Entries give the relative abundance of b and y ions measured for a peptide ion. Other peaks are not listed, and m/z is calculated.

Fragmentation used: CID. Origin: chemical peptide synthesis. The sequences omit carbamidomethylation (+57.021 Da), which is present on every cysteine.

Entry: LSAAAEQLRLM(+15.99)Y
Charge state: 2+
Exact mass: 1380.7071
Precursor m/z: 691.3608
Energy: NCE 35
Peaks
x = 272.1605 | height = 3 | ann = b3
x = 329.1166 | height = 21 | ann = y2
x = 343.1976 | height = 6 | ann = b4
x = 414.2347 | height = 7 | ann = b5
x = 442.2006 | height = 29 | ann = y3
x = 470.7642 | height = 7 | ann = b9^2+
x = 520.2657 | height = 2 | ann = y8^2+
x = 527.3062 | height = 15 | ann = b10^2+
x = 543.2773 | height = 9 | ann = b6
x = 555.7842 | height = 2 | ann = y9^2+
x = 591.3028 | height = 31 | ann = y10^2+
x = 598.3018 | height = 80 | ann = y4
x = 600.8239 | height = 100 | ann = b11^2+
x = 634.8188 | height = 4 | ann = y11^2+
x = 671.3359 | height = 16 | ann = b7
x = 711.3858 | height = 40 | ann = y5
x = 784.4199 | height = 31 | ann = b8
x = 839.4444 | height = 34 | ann = y6
x = 940.5211 | height = 64 | ann = b9
x = 968.4870 | height = 42 | ann = y7
x = 1039.5240 | height = 31 | ann = y8
x = 1053.6051 | height = 51 | ann = b10
x = 1110.5612 | height = 10 | ann = y9
x = 1181.5983 | height = 6 | ann = y10
x = 1200.6405 | height = 2 | ann = b11

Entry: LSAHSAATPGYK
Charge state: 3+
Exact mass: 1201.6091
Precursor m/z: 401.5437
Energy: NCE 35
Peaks
x = 147.1128 | height = 1 | ann = y1
x = 201.1234 | height = 14 | ann = b2
x = 205.1133 | height = 1 | ann = b4^2+
x = 232.6288 | height = 47 | ann = y4^2+
x = 248.6293 | height = 3 | ann = b5^2+
x = 283.1526 | height = 11 | ann = y5^2+
x = 284.1479 | height = 7 | ann = b6^2+
x = 310.1761 | height = 4 | ann = y2
x = 318.6712 | height = 1 | ann = y6^2+
x = 319.6665 | height = 5 | ann = b7^2+
x = 367.1976 | height = 8 | ann = y3
x = 370.1903 | height = 35 | ann = b8^2+
x = 409.2194 | height = 4 | ann = b4
x = 418.7167 | height = 1 | ann = b9^2+
x = 447.2274 | height = 1 | ann = b10^2+
x = 464.2504 | height = 100 | ann = y4
x = 466.2352 | height = 9 | ann = y9^2+
x = 496.2514 | height = 3 | ann = b5
x = 501.7538 | height = 45 | ann = y10^2+
x = 528.7591 | height = 4 | ann = b11^2+
x = 545.2698 | height = 95 | ann = y11^2+
x = 565.2980 | height = 12 | ann = y5
x = 567.2885 | height = 5 | ann = b6
x = 636.3351 | height = 15 | ann = y6
x = 638.3256 | height = 12 | ann = b7
x = 707.3723 | height = 3 | ann = y7
x = 739.3734 | height = 14 | ann = b8
x = 794.4043 | height = 1 | ann = y8

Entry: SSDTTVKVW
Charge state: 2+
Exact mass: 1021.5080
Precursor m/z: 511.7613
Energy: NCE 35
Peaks
x = 175.0713 | height = 8 | ann = b2
x = 205.0972 | height = 39 | ann = y1
x = 290.0983 | height = 8 | ann = b3
x = 304.1656 | height = 23 | ann = y2
x = 391.1460 | height = 23 | ann = b4
x = 409.7163 | height = 3 | ann = b8^2+
x = 424.7292 | height = 3 | ann = y7^2+
x = 432.2605 | height = 30 | ann = y3
x = 468.2453 | height = 3 | ann = y8^2+
x = 492.1936 | height = 17 | ann = b5
x = 531.3289 | height = 39 | ann = y4
x = 591.2620 | height = 21 | ann = b6
x = 632.3766 | height = 35 | ann = y5
x = 719.3570 | height = 9 | ann = b7
x = 733.4243 | height = 21 | ann = y6
x = 818.4254 | height = 100 | ann = b8
x = 848.4512 | height = 29 | ann = y7

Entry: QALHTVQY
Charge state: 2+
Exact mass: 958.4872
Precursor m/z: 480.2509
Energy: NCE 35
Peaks
x = 182.0812 | height = 38 | ann = y1
x = 200.1030 | height = 1 | ann = b2
x = 310.1397 | height = 23 | ann = y2
x = 313.1870 | height = 2 | ann = b3
x = 325.6847 | height = 3 | ann = b6^2+
x = 380.7030 | height = 39 | ann = y6^2+
x = 389.7140 | height = 100 | ann = b7^2+
x = 409.2082 | height = 2 | ann = y3
x = 450.2459 | height = 2 | ann = b4
x = 510.2558 | height = 2 | ann = y4
x = 551.2936 | height = 2 | ann = b5
x = 647.3148 | height = 2 | ann = y5
x = 650.3621 | height = 28 | ann = b6
x = 760.3988 | height = 7 | ann = y6
x = 778.4206 | height = 35 | ann = b7

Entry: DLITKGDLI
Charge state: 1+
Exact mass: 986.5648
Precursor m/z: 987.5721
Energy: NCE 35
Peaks
x = 342.2024 | height = 5 | ann = b3
x = 443.2500 | height = 22 | ann = b4
x = 545.3293 | height = 37 | ann = y5
x = 571.3450 | height = 5 | ann = b5
x = 628.3665 | height = 54 | ann = b6
x = 646.3770 | height = 61 | ann = y6
x = 743.3934 | height = 73 | ann = b7
x = 759.4611 | height = 17 | ann = y7
x = 856.4775 | height = 100 | ann = b8
x = 872.5452 | height = 29 | ann = y8

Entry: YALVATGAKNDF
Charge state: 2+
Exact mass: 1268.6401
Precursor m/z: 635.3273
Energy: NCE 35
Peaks
x = 235.1077 | height = 23 | ann = b2
x = 281.1132 | height = 7 | ann = y2
x = 348.1918 | height = 37 | ann = b3
x = 395.1561 | height = 5 | ann = y3
x = 447.2602 | height = 31 | ann = b4
x = 495.2744 | height = 3 | ann = b10^2+
x = 518.2973 | height = 38 | ann = b5
x = 523.2511 | height = 22 | ann = y4
x = 552.7878 | height = 66 | ann = b11^2+
x = 553.7957 | height = 43 | ann = y11^2+
x = 594.2882 | height = 16 | ann = y5
x = 619.3450 | height = 19 | ann = b6
x = 651.3097 | height = 53 | ann = y6
x = 676.3665 | height = 6 | ann = b7
x = 747.4036 | height = 16 | ann = b8
x = 752.3574 | height = 73 | ann = y7
x = 823.3945 | height = 100 | ann = y8
x = 875.4985 | height = 15 | ann = b9
x = 922.4629 | height = 35 | ann = y9
x = 989.5414 | height = 15 | ann = b10
x = 1035.5470 | height = 17 | ann = y10
x = 1104.5684 | height = 24 | ann = b11
x = 1106.5841 | height = 4 | ann = y11

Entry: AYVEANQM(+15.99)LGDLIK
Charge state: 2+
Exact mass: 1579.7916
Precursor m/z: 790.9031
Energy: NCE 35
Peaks
x = 235.1077 | height = 12 | ann = b2
x = 260.1969 | height = 9 | ann = y2
x = 334.1761 | height = 14 | ann = b3
x = 373.2809 | height = 17 | ann = y3
x = 463.2187 | height = 17 | ann = b4
x = 488.3079 | height = 23 | ann = y4
x = 524.2788 | height = 2 | ann = y9^2+
x = 534.2559 | height = 21 | ann = b5
x = 545.3293 | height = 74 | ann = y5
x = 559.7974 | height = 5 | ann = y10^2+
x = 624.3187 | height = 23 | ann = y11^2+
x = 648.2988 | height = 12 | ann = b6
x = 658.4134 | height = 49 | ann = y6
x = 673.8528 | height = 100 | ann = y12^2+
x = 755.3845 | height = 9 | ann = y13^2+
x = 776.3574 | height = 18 | ann = b7
x = 805.4488 | height = 48 | ann = y7
x = 923.3928 | height = 19 | ann = b8
x = 933.5074 | height = 34 | ann = y8
x = 1036.4768 | height = 36 | ann = b9
x = 1047.5503 | height = 93 | ann = y9
x = 1093.4983 | height = 13 | ann = b10
x = 1118.5874 | height = 82 | ann = y10
x = 1208.5253 | height = 19 | ann = b11
x = 1247.6300 | height = 66 | ann = y11
x = 1321.6093 | height = 19 | ann = b12
x = 1346.6985 | height = 8 | ann = y12
x = 1434.6934 | height = 71 | ann = b13

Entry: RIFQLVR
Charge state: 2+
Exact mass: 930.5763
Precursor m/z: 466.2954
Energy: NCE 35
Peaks
x = 175.1190 | height = 57 | ann = y1
x = 270.1924 | height = 2 | ann = b2
x = 273.1634 | height = 3 | ann = b4^2+
x = 274.1874 | height = 5 | ann = y2
x = 329.7054 | height = 2 | ann = b5^2+
x = 387.2714 | height = 5 | ann = y3
x = 417.2609 | height = 5 | ann = b3
x = 515.3300 | height = 5 | ann = y4
x = 545.3195 | height = 28 | ann = b4
x = 658.4035 | height = 49 | ann = b5
x = 662.3984 | height = 41 | ann = y5
x = 757.4719 | height = 100 | ann = b6
x = 775.4825 | height = 48 | ann = y6